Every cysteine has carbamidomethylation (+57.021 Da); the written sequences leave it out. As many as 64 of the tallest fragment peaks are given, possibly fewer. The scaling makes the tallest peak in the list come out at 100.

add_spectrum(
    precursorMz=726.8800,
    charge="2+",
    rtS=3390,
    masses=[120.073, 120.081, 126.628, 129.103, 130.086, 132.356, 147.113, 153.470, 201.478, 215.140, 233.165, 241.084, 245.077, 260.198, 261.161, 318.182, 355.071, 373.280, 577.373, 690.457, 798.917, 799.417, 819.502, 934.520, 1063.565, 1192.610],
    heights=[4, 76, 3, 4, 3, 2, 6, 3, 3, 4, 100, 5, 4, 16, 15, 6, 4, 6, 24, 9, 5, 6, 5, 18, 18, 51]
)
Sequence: FIEEDELGFILK
Chance of being right: 90%
Modifications: none; Elemental formula: C69H105N13O21; Precursor error: -6.4 ppm; Matched intensity: 91%; Cleavages seen: 9 of 11; Neutral mass: 1451.745 Da; Residues whose order the peaks leave open: F1-I2, G8-F9
Marked peaks: a2 233.165 | F immonium 120.081 | y10 1192.610 | y5 577.373 | y8 934.520 | y9 1063.565 | y2 260.198 | b2 261.161 | y6 690.457 | y1 147.113 | int(LGF) 318.182 | y3 373.280 | y7 819.502 | int(ED) 245.077 | y1-H2O 129.103 | y1-NH3 130.086

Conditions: Sample: Homo sapiens. The fragmentation method was HCD.